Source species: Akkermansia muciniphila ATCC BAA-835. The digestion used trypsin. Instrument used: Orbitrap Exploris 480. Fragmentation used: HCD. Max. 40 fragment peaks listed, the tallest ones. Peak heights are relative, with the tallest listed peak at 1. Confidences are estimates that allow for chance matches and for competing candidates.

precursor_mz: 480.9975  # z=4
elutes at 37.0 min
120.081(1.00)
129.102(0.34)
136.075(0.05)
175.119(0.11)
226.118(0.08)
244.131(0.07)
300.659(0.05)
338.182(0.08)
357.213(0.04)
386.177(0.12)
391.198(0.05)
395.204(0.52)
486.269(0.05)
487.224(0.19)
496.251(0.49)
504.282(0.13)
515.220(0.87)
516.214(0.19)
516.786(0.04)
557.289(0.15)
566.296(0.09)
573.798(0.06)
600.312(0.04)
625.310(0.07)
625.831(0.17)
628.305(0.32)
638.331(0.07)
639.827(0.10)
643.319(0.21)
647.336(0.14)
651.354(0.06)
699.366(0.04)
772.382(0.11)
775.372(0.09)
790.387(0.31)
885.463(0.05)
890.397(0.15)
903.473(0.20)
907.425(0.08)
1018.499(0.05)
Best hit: NRDEIFDKLFFTGYR
Probability: 99%
Theoretical neutral mass: 1919.9530 Da | Bond coverage: 12 of 14 | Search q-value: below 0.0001 | Protein: Uncharacterized protein (Amuc_1910, B2UNK8) | Species: Akkermansia muciniphila | Observed mass: 1919.961 Da | Stretches of unproven order: N1-D3
Annotated peaks: immonium F 120.081; b4+ 515.220; y3+ 395.204; y4+ 496.251; b5+ 628.305; y6+ 790.387; y5+ 643.319; y7+ 903.473; a4+ 487.224; b9-H2O++ 557.289; b7+ 890.397; y10++ 647.336; int(IFDK) 504.282; b3+ 386.177; y6-H2O+ 772.382; y1+ 175.119; b10++ 639.827; b9++ 566.296; b6+ 775.372; y2+ 338.182; int(DK) 244.131; y5-H2O+ 625.310; y10-H2O++ 638.331; y9++ 573.798; int(FDK) 391.198; y7-H2O+ 885.463; immonium Y 136.075; b8+ 1018.499; int(DKL) 357.213; a5+ 600.312